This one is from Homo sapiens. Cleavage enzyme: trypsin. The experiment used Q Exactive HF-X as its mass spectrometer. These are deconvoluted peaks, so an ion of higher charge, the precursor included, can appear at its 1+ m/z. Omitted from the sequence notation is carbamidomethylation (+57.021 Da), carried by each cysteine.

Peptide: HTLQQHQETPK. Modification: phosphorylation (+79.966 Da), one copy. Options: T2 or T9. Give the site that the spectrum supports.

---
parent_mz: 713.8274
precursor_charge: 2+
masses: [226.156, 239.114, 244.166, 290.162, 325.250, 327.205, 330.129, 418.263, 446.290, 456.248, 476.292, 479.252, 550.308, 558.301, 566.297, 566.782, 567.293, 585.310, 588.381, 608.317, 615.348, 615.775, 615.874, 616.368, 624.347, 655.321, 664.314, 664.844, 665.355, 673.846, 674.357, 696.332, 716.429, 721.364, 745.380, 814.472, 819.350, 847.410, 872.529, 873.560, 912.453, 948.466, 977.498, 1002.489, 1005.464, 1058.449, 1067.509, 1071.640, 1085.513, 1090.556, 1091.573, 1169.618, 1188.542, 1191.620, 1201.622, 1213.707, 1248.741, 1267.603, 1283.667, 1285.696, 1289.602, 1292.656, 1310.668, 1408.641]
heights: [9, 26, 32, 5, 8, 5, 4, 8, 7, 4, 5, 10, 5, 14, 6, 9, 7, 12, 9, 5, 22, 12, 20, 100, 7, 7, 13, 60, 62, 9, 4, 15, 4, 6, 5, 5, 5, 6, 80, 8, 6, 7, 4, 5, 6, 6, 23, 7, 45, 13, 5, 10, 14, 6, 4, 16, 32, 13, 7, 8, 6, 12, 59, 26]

Judged by b2+ at 239.114, b5+ at 608.317 and y9+ at 1188.542, the fit is to T9 and not to T2. It is on T9, making the peptide HTLQQHQET(+79.97)PK.

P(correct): 99%
Fragment annotation: 226.156 = y2-H2O+, 239.114 = b2+, 244.166 = y2+, 327.205 = y3-H3PO4+, 456.248 = y4-H3PO4+, 608.317 = b5+, 664.844 = prec-H3PO4++, 721.364 = y6-H3PO4+, 745.380 = b6+, 819.350 = y6+, 977.498 = y8-H3PO4+, 1002.489 = b8+, 1058.449 = y8-NH3+, 1085.513 = b9-H3PO4+, 1090.556 = y9-H3PO4+, 1188.542 = y9+, 1191.620 = y10-H3PO4+, 1289.602 = y10+